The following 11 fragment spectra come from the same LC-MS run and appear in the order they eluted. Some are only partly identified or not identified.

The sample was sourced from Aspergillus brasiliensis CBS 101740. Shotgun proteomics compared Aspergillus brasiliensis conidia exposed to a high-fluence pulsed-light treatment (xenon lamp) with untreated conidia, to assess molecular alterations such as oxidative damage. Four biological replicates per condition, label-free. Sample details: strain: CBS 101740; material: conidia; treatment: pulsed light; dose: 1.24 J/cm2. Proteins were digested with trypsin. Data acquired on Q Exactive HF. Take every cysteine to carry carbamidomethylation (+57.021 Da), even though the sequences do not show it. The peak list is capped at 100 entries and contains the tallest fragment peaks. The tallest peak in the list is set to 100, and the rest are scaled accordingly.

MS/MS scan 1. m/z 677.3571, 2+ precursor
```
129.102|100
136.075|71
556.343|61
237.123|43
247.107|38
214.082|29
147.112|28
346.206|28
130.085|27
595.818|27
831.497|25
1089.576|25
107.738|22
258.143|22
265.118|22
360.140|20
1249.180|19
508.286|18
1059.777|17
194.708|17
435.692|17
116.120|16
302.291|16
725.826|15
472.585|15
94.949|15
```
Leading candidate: YTEEFKPIAQK
Est. probability: 99%
Close rivals: -
Fragment annotation:
* 129.10 = y1-H2O
* 130.09 = y1-NH3
* 136.08 = Imm-Y
* 147.11 = y1
* 237.12 = a2
* 247.11 = b2-H2O
* 258.14 = y2-NH3
* 265.12 = b2
* 346.21 = y3
* 360.14 = internal TEE
* 556.34 = y5
* 595.82 = y10(2+)
* 831.50 = y7
* 1089.58 = y9

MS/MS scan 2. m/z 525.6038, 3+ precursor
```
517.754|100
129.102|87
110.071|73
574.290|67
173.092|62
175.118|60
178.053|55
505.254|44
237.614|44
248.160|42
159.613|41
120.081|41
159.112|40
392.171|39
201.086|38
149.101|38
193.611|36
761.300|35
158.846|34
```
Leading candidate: AEQVLTNADKLGCR
Est. probability: 90%
Close rivals: -
Fragment annotation:
* 173.09 = a2
* 175.12 = y1
* 201.09 = b2
* 392.17 = y3
* 505.25 = y4
* 517.75 = y9(2+)
* 574.29 = y10(2+)

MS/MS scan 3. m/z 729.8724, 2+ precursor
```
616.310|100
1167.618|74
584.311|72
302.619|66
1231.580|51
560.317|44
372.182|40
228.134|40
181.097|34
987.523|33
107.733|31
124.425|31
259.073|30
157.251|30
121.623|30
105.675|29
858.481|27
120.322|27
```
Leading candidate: VQPM(+15.99)EANIASVQR
Est. probability: 90%
Close rivals: -
Fragment annotation:
* 228.13 = b2
* 560.32 = y5
* 584.31 = y11-CH4SO(2+)
* 616.31 = y11(2+)
* 858.48 = y8
* 987.52 = y9
* 1167.62 = y11-CH4SO

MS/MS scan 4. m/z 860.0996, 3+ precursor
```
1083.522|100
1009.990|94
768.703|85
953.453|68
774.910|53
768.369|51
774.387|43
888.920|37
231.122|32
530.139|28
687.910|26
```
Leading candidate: FKHFIEGGDYGNREENINGLIR
Est. probability: 60%
Close rivals: -
Fragment annotation:
* 768.37 = y20(3+)
* 768.70 = y20(3+) 13C
* 774.39 = y13(2+)
* 888.92 = y16(2+)
* 953.45 = y17(2+)
* 1009.99 = y18(2+)
* 1083.52 = y19(2+)

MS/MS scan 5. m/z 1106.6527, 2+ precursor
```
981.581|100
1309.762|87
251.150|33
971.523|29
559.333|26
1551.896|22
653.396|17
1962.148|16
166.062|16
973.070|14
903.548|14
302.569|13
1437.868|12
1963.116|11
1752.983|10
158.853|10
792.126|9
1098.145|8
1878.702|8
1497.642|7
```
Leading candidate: IHPLSINKPLKPLSDWVVR
Est. probability: 90%
Close rivals: -
Fragment annotation:
* 251.15 = b2
* 559.33 = y4
* 653.40 = internal PLSINK
* 971.52 = y8
* 973.07 = y17-NH3(2+)
* 981.58 = y17(2+)
* 1098.15 = prec-NH3(2+)
* 1309.76 = y11
* 1437.87 = y12
* 1551.90 = y13
* 1962.15 = y17

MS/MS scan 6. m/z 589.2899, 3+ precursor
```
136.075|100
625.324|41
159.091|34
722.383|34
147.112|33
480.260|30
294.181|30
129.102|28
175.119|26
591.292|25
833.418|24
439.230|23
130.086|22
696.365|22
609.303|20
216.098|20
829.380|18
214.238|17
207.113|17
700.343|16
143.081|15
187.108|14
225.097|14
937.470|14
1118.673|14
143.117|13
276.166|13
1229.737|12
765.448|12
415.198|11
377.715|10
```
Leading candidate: LSHTFNESQIEWFK
Est. probability: 99%
Close rivals: -
Fragment annotation:
* 129.10 = y1-H2O
* 130.09 = y1-NH3
* 147.11 = y1
* 159.09 = Imm-W
* 216.10 = internal SQ
* 225.10 = internal SH
* 294.18 = y2
* 415.20 = b7(2+)
* 439.23 = b4
* 480.26 = y3
* 591.29 = y4-H2O
* 609.30 = y4
* 700.34 = b6
* 722.38 = y5
* 829.38 = b7
* 833.42 = y6-NH3
* 937.47 = y7

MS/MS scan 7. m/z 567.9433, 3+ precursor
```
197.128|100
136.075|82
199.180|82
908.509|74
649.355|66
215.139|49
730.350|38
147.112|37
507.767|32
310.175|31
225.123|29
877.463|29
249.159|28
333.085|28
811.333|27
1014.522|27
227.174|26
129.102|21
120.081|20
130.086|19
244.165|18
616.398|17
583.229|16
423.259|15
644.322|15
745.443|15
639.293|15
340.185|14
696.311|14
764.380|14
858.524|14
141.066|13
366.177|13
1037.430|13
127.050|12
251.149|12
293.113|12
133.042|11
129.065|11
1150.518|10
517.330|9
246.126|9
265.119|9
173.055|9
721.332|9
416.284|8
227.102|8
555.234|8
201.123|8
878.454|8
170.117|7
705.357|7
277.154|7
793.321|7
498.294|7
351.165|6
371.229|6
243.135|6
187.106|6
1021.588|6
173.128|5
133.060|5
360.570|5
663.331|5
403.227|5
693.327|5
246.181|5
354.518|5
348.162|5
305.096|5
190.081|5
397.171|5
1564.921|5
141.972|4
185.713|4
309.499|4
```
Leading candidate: ELGDCIHLDPELYK
Est. probability: 99%
Close rivals: -
Fragment annotation:
* 129.10 = y1-H2O
* 130.09 = y1-NH3
* 133.04 = Imm-C(cam)
* 136.08 = Imm-Y
* 147.11 = y1
* 215.14 = a2
* 225.12 = b2-H2O
* 243.14 = b2
* 310.18 = y2
* 333.09 = internal GDC
* 340.19 = internal PEL
* 366.18 = internal HLD
* 397.17 = b4-H2O
* 423.26 = y3
* 507.77 = y8(2+)
* 644.32 = y10(2+)
* 649.36 = y5
* 693.33 = y11-NH3(2+)
* 721.33 = y12-H2O(2+)
* 730.35 = y12(2+)
* 764.38 = y6
* 877.46 = y7
* 1014.52 = y8
* 1150.52 = b10

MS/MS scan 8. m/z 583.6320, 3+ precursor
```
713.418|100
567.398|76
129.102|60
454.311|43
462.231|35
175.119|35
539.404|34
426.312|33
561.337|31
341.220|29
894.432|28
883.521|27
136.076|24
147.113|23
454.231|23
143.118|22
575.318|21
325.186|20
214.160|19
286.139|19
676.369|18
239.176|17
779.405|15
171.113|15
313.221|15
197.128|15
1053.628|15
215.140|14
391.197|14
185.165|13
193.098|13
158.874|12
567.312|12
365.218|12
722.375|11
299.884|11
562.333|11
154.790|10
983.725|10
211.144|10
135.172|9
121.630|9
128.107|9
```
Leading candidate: GDIEQALKDGFLATDR
Est. probability: 99%
Close rivals: -
Fragment annotation:
* 175.12 = y1
* 286.14 = b3
* 391.20 = y3
* 462.23 = y4
* 575.32 = y5
* 779.41 = y7
* 894.43 = y8
Probably co-isolated: RIAIIIGDGYDPVAFK, 3+, precursor 583.33. Ions: y1 147.11, y3 365.22, b4 454.31, y5 561.34, b5 567.40, y6 676.37

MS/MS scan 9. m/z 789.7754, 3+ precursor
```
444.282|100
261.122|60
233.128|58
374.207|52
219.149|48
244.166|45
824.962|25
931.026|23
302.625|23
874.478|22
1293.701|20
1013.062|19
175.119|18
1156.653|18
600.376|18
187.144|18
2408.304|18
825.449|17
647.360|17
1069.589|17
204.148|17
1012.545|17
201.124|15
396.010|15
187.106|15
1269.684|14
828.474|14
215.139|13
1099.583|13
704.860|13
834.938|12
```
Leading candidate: FVPYLVAGVQHSLQDIGVPSLK
Est. probability: 90%
Close rivals: -
Fragment annotation:
* 201.12 = internal SL
* 219.15 = a2
* 233.13 = internal PY-CO
* 261.12 = internal PY
* 374.21 = internal PYL
* 444.28 = y4
* 600.38 = y6
* 647.36 = y12(2+)
* 824.96 = y16(2+)
* 828.47 = y8
* 874.48 = y17(2+)
* 931.03 = y18(2+)
* 1012.55 = y19(2+)
* 1156.65 = y11
* 1293.70 = y12

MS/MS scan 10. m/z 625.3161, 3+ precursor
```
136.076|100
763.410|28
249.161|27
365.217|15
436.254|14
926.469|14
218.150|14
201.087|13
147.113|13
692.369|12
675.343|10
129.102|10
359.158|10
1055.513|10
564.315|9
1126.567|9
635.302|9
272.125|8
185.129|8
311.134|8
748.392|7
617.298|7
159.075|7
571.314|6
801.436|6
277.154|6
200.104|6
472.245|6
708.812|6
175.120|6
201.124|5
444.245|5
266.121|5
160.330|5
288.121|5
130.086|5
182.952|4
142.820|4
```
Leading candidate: YLSAEALAEYAQQAFAK
Est. probability: 99%
Close rivals: -
Fragment annotation:
* 129.10 = y1-H2O
* 130.09 = y1-NH3
* 136.08 = Imm-Y
* 147.11 = y1
* 159.08 = internal SA
* 185.13 = internal AL
* 200.10 = internal AQ
* 201.09 = internal AE
* 201.12 = y2-NH3
* 218.15 = y2
* 249.16 = a2
* 272.13 = internal AEA
* 277.15 = b2
* 288.12 = internal SAE
* 359.16 = internal SAEA
* 365.22 = y3
* 436.25 = y4
* 564.32 = y5
* 617.30 = b6-H2O
* 635.30 = b6
* 675.34 = y6-NH3
* 692.37 = y6
* 748.39 = b7
* 763.41 = y7
* 926.47 = y8
* 1055.51 = y9

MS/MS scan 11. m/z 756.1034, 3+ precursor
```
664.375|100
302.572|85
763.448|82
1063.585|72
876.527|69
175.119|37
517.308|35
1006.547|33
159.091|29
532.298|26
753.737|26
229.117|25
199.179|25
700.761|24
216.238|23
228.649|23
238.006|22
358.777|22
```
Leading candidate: IITTHLQQAGVEVLVFLTAGR
Est. probability: 90%
Close rivals: -
Fragment annotation:
* 175.12 = y1
* 199.18 = a2
* 229.12 = internal VE
* 517.31 = y5
* 532.30 = b10(2+)
* 664.38 = y6
* 763.45 = y7
* 876.53 = y8
* 1063.59 = b10